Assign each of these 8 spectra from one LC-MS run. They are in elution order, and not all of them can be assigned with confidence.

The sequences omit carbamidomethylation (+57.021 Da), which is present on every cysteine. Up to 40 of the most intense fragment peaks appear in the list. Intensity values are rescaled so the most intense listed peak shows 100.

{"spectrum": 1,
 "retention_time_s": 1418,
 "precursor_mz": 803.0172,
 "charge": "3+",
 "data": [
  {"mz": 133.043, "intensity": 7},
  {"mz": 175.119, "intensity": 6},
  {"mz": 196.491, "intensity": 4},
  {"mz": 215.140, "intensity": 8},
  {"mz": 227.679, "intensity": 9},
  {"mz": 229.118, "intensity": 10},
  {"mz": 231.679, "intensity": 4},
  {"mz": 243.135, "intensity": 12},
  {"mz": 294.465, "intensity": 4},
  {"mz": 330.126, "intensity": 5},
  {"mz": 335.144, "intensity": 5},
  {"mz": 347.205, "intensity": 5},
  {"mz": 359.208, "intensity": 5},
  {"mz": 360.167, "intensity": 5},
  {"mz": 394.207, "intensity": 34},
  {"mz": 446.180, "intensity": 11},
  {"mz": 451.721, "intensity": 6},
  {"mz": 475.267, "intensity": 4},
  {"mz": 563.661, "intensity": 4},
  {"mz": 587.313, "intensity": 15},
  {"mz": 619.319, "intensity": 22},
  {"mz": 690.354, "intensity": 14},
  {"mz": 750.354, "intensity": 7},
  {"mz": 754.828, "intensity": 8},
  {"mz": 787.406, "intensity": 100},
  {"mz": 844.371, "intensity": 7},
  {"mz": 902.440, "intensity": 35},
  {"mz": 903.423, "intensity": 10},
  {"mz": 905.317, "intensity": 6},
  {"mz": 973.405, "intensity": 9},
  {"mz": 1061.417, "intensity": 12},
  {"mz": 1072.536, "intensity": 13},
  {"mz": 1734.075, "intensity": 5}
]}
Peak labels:
133.043,Imm-C(cam)
175.119,y1
229.118,b2
347.205,y3
394.207,y8^2
451.721,y9^2
475.267,y4
619.319,y6
690.354,y7
787.406,y8
844.371,b9
902.440,y9
973.405,b10
1072.536,y11
First choice: VEAEESAGAEDSCGLDPAGSQTAR (90%)
Theoretical neutral mass: 2406.0241 Da
Matched intensity: 66%
Backbone bonds with an ion: 11 of 23
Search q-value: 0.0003
Species: Homo sapiens
Measured neutral mass: 2406.030 Da

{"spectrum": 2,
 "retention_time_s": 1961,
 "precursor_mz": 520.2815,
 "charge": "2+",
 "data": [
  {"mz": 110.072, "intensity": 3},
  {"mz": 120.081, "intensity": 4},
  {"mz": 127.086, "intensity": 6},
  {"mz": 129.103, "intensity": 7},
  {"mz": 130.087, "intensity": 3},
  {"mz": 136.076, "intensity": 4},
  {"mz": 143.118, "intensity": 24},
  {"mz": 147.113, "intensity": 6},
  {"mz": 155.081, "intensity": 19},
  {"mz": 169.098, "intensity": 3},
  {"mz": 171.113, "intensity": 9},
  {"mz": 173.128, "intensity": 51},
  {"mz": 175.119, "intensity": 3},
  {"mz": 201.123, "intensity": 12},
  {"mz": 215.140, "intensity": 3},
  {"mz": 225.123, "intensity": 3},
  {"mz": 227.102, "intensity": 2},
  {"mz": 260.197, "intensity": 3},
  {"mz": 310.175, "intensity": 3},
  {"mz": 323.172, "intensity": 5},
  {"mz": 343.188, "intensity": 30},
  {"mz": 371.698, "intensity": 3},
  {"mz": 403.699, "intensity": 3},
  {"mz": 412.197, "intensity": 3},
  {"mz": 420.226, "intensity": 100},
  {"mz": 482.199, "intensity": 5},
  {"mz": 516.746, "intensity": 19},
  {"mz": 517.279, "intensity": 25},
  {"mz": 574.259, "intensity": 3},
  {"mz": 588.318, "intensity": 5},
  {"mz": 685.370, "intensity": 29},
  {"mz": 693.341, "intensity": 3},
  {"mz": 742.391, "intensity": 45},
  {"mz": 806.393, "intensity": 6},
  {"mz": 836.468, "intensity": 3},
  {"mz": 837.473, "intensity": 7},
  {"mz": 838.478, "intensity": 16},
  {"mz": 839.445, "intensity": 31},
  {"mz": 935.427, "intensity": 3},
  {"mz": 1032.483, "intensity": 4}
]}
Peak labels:
127.086,int. PG-CO
129.103,y1-H2O
130.087,y1-NH3
147.113,y1
155.081,int. PG
169.098,int. PA
173.128,a2
201.123,b2
260.197,y2
323.172,int. PGPA
343.188,y6^2
371.698,y7^2
420.226,y3
517.279,y4
588.318,y5
685.370,y6
742.391,y7
839.445,y8
First choice: SLPGPAPCLK (99%)
Theoretical neutral mass: 1038.5532 Da
Matched intensity: 74%
Backbone bonds with an ion: 8 of 9
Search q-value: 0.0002
Species: Homo sapiens
Measured neutral mass: 1038.548 Da

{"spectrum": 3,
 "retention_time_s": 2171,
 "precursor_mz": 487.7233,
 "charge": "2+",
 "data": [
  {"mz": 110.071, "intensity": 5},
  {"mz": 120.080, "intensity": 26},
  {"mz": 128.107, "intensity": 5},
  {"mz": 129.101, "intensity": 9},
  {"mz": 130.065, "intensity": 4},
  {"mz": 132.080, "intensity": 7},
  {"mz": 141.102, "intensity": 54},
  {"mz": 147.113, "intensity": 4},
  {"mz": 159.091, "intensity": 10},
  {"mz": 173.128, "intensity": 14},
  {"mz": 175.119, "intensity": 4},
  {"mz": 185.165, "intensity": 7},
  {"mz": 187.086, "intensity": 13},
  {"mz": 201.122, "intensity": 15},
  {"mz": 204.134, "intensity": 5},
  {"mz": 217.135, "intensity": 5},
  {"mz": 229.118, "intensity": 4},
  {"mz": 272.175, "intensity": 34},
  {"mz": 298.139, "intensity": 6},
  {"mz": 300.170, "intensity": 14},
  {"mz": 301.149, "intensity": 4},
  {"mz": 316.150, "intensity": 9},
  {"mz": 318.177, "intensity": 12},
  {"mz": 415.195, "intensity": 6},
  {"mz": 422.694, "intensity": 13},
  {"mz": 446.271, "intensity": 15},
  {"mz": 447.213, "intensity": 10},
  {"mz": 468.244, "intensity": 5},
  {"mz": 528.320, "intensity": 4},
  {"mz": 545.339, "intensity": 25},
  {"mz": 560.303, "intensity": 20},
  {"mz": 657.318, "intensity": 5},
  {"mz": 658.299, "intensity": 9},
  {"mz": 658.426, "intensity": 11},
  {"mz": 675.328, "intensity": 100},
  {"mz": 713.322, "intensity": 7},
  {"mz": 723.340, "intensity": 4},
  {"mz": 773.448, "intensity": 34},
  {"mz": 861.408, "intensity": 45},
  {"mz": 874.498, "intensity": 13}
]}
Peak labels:
120.080,Imm-F
129.101,y1-H2O
147.113,y1
468.244,y4
713.322,y6
First choice: GGFNMSSFK (90%)
Theoretical neutral mass: 973.4328 Da
Matched intensity: 9%
Backbone bonds with an ion: 3 of 8
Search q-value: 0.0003
Species: Homo sapiens
Measured neutral mass: 973.432 Da
Further peaks fit a co-eluting peptide: LWDLENGK, charge 2, m/z 487.75; its peaks: y2 204.134, b2 300.170, y3 318.177, b3 415.195, y5 560.303, y6 675.328, y7 861.408

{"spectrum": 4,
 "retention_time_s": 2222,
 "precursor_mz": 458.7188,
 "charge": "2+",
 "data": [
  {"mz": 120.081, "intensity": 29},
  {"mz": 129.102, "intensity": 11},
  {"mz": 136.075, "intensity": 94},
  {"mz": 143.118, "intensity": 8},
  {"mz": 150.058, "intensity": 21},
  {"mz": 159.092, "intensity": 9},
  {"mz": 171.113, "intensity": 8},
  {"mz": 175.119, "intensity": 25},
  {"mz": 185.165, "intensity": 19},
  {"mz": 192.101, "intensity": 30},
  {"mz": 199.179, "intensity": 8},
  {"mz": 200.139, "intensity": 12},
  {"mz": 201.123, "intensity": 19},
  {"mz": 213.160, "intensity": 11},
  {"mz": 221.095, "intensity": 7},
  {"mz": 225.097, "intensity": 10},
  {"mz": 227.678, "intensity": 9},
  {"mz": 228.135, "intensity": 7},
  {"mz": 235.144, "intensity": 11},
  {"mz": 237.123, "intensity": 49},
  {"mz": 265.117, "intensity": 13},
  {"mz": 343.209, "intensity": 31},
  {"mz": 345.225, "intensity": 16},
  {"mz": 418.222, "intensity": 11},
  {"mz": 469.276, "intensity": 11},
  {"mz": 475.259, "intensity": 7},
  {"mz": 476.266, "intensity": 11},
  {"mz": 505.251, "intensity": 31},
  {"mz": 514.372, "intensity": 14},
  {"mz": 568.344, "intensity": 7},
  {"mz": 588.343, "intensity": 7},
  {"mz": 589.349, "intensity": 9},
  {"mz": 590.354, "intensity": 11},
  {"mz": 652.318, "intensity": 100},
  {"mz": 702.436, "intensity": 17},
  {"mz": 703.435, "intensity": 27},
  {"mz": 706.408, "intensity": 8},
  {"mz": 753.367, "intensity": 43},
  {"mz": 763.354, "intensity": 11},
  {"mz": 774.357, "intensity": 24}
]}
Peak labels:
120.081,Imm-F
136.075,Imm-Y
159.092,Imm-W
175.119,y1
237.123,a2
265.117,b2
418.222,y3
505.251,y4
652.318,y5
753.367,y6
First choice: YTFSGWR (99%)
Theoretical neutral mass: 915.4239 Da
Matched intensity: 50%
Backbone bonds with an ion: 5 of 6
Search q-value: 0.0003
Species: Homo sapiens
Measured neutral mass: 915.423 Da

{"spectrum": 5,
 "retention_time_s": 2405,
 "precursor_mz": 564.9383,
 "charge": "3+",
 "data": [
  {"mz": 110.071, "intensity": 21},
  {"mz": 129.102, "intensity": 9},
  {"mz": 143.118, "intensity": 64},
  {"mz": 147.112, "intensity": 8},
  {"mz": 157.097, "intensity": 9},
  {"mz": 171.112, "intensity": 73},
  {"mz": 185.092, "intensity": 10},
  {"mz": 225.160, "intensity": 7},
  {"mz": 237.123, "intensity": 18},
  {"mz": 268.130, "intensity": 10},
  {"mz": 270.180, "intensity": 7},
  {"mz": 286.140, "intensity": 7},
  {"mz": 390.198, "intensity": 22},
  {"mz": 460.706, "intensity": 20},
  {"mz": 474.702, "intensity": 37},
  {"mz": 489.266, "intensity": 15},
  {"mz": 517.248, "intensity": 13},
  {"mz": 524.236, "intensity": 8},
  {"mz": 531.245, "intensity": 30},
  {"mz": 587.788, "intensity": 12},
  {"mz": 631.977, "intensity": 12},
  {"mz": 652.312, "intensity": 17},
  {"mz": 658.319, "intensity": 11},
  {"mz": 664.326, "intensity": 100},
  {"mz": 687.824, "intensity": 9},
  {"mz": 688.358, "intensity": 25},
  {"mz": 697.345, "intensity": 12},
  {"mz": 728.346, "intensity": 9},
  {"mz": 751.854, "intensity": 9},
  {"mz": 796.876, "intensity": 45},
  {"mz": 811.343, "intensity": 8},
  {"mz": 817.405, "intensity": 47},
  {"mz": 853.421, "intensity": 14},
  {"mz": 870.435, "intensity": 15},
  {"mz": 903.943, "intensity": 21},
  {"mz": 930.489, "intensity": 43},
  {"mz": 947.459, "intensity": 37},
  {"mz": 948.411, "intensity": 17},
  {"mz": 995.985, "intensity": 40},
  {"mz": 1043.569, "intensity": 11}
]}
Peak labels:
110.071,Imm-H
658.319,y12-NH3^2
853.421,y8-NH3
870.435,y8
First choice: CSLPDHLPSVGEEPR (60%)
Measured neutral mass: 1691.793 Da

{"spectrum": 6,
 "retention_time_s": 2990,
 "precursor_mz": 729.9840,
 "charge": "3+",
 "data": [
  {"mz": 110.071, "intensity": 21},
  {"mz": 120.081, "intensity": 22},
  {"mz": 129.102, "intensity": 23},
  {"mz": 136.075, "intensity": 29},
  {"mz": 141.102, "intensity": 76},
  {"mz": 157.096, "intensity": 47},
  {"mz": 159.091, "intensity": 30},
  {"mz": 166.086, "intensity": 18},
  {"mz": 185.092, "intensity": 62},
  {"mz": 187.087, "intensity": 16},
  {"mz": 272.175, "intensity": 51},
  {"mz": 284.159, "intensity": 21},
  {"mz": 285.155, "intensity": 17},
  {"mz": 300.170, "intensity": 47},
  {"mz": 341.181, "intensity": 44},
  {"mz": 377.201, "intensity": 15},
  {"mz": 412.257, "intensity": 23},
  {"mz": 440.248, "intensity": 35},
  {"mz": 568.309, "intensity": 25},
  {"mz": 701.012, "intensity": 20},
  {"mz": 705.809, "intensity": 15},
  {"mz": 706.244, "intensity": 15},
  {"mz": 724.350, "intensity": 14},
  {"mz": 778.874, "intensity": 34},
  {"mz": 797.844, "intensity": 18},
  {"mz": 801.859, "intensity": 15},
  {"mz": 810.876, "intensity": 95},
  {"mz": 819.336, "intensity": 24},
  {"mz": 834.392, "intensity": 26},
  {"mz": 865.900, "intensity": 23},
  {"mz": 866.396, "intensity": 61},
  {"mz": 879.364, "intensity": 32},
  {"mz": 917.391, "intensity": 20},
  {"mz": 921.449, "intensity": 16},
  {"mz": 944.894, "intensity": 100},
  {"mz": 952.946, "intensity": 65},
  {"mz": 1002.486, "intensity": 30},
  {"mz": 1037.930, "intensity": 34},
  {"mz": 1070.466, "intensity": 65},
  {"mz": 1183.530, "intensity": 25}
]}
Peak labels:
110.071,Imm-H
120.081,Imm-F
129.102,y1-H2O
136.075,Imm-Y
159.091,Imm-W
272.175,a2
300.170,b2
377.201,y3
797.844,y14^2
879.364,y15^2
944.894,y16^2
1037.930,y17^2
1070.466,y10
1183.530,y11
First choice: IWMYNCHIGGSFSEETEK (90%)
Theoretical neutral mass: 2186.9401 Da
Matched intensity: 37%
Backbone bonds with an ion: 7 of 17
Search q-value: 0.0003
Species: Homo sapiens
Measured neutral mass: 2186.930 Da
Further peaks fit a co-eluting peptide: SPVGVQPILNEHTFCAGM[+15.9949]SK, charge 3, m/z 730.02; its peaks: b2 185.092, b3 284.159, b4 341.181, b5 440.248, b6 568.309

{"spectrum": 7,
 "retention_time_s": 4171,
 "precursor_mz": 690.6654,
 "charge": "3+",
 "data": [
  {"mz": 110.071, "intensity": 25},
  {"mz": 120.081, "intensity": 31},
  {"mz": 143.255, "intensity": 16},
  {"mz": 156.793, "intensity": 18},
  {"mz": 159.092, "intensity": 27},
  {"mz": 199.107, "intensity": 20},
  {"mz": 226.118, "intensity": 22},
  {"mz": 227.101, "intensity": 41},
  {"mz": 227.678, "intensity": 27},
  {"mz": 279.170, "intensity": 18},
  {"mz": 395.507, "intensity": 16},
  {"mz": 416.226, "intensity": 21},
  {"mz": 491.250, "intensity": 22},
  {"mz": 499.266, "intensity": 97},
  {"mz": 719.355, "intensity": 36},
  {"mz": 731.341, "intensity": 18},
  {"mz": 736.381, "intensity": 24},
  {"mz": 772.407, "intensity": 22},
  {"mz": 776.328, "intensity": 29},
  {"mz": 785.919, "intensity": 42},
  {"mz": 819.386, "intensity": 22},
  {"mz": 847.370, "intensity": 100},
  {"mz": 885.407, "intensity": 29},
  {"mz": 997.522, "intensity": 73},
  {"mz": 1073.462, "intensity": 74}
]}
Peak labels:
110.071,Imm-H
120.081,Imm-F
159.092,Imm-W
199.107,int. PE-CO
226.118,int. PQ
227.101,int. PE
279.170,y2
416.226,y3
499.266,y8^2
719.355,int. PQGWIH
772.407,y6
776.328,b9
847.370,b10
885.407,y17-NH3^2
997.522,y8
1073.462,b12
First choice: GPEHPGSGGAPEPQGWIHFI (90%)
Theoretical neutral mass: 2068.9755 Da
Matched intensity: 76%
Backbone bonds with an ion: 6 of 19
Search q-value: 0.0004
Species: Homo sapiens
Measured neutral mass: 2068.974 Da

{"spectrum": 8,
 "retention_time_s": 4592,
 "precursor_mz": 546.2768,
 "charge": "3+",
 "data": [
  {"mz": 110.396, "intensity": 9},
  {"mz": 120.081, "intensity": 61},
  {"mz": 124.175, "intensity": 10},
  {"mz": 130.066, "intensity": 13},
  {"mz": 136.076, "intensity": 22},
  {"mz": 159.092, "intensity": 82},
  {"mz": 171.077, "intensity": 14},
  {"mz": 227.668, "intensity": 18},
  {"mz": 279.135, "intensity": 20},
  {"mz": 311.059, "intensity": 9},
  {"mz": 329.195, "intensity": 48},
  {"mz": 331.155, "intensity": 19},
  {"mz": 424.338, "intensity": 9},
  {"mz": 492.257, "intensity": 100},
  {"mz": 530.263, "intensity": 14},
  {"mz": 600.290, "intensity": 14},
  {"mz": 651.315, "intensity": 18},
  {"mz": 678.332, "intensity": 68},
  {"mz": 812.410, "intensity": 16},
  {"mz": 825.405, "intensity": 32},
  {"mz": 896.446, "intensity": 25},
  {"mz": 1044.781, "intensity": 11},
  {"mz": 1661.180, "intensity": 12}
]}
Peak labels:
120.081,Imm-F
136.076,Imm-Y
159.092,Imm-W
329.195,y3
331.155,y5-NH3^2
492.257,y4
678.332,y5
812.410,b8
825.405,y6
896.446,y7
First choice: AALEQDLAFWYGPR (90%)
Theoretical neutral mass: 1635.8045 Da
Matched intensity: 74%
Backbone bonds with an ion: 5 of 13
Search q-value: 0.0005
Species: Homo sapiens
Measured neutral mass: 1635.809 Da

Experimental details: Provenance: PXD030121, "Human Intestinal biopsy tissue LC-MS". The analysed material came from Homo sapiens. Recorded for this sample: material: colon biopsy tissue; clinical group: severe ulcerative colitis; treatment: none (no infliximab history). Enzyme used for proteolysis: trypsin. Spectra from Orbitrap Exploris 480, fragmentation method HCD.